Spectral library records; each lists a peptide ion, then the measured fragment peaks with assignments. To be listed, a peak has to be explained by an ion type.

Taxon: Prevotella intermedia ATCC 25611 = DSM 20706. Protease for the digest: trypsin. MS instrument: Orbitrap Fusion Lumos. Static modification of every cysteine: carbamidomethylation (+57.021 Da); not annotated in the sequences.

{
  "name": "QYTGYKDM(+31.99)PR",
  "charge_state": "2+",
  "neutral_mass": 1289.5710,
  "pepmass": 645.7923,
  "peaks": [[101.071,6,"a1"],[112.087,3,"immonium R-NH3"],[136.075,17,"immonium Y"],[175.119,7,"y1"],[255.145,5,"y2-NH3"],[264.134,33,"a2"],[272.172,11,"y2"],[274.118,16,"b2-H2O"],[275.103,7,"b2-NH3"],[292.129,11,"b2"],[292.166,3,"internal YK"],[339.665,4,"y5^2+"],[375.166,6,"b3-H2O"],[376.150,9,"b3-NH3"],[393.177,5,"b3"],[421.197,5,"y6^2+"],[432.186,4,"b4-H2O"],[433.171,10,"b4-NH3"],[435.202,27,"y3"],[449.708,12,"y7^2+"],[491.226,5,"y8-H2O^2+"],[500.231,27,"y8^2+"],[550.228,30,"y4"],[572.757,3,"y9-H2O^2+"],[581.764,9,"y9^2+"],[636.787,69,"parent-H2O^2+"],[637.282,100,"parent-NH3^2+"],[678.323,41,"y5"],[824.361,3,"y6-NH3"],[838.374,3,"b7-H2O"],[839.359,5,"b7-NH3"],[841.386,18,"y6"],[881.383,3,"y7-NH3"],[898.406,45,"y7"],[981.443,3,"y8-H2O"],[982.429,5,"y8-NH3"],[999.454,78,"y8"],[1162.518,6,"y9"]]
}
Match confidence: 90%

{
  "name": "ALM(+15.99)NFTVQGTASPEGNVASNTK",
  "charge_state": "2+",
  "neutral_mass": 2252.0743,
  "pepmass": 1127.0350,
  "peaks": [[120.081,12,"immonium F"],[185.129,24,"b2"],[248.160,22,"y2"],[262.085,42,"internal M(+15.99)N"],[362.205,17,"y3"],[409.153,25,"internal M(+15.99)NF"],[446.207,18,"b4"],[449.236,55,"y4"],[497.238,21,"internal PEGNV"],[520.273,61,"y5"],[568.273,20,"internal PEGNVA"],[593.274,25,"b5"],[619.341,29,"y6"],[677.301,22,"b6-NH3"],[733.385,23,"y7"],[775.378,18,"b7-H2O"],[790.409,52,"y8"],[998.485,23,"y10-H2O"],[1016.500,100,"y10"],[1103.532,65,"y11"],[1174.576,44,"y12"],[1332.638,55,"y14"],[1333.639,55,"y14 13C"],[1442.675,20,"y15-H2O"],[1460.694,41,"y15"],[1559.757,22,"y16"]]
}
Match confidence: 90%